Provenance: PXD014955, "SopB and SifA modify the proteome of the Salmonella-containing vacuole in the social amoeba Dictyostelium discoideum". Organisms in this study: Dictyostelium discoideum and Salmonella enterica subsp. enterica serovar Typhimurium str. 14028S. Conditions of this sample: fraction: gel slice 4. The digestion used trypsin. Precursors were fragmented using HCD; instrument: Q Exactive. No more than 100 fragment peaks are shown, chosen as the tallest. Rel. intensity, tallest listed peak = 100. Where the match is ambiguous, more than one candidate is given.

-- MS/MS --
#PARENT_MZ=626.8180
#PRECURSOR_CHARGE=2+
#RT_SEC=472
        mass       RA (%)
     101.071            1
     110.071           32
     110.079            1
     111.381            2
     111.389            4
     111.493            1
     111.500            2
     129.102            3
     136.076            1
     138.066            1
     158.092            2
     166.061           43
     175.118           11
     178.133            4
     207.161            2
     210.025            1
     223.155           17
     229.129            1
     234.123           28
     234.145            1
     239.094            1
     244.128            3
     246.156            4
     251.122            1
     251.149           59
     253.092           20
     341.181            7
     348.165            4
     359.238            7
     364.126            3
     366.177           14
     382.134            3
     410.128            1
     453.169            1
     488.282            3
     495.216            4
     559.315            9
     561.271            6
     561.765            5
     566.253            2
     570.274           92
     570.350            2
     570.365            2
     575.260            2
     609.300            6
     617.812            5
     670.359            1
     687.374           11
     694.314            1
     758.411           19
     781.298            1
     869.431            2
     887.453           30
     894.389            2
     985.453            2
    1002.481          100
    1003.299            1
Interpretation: IHDEAQAELAR
Confidence: confident, 99%
Chemical formula: C52H85N17O19
Precursor mass error: +0.5 ppm
Share of listed intensity explained: 79%
Bond coverage: 10 of 10
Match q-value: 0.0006
Protein's organism: Dictyostelium discoideum
Measured neutral mass: 1251.621 Da
Order not shown by the fragments: none
Fragment assignments:
175.12	y1
246.16	y2
359.24	y3
488.28	y4
559.32	y5
687.37	y6
758.41	y7
887.45	y8
1002.48	y9
570.27	y10++
251.15	b2
366.18	b3
495.22	b4
566.25	b5
694.31	b6
894.39	b8
158.09	y1-NH3
229.13	y2-NH3
670.36	y6-NH3
869.43	y8-H2O
985.45	y9-NH3
561.27	y10-H2O++
561.77	y10-NH3++
348.17	b3-H2O
223.16	a2
617.81	precursor-H2O++
253.09	int(HD)
364.13	int(HDE-H2O)
382.13	int(HDE)
453.17	int(HDEA)
101.07	imm Q
110.07	imm H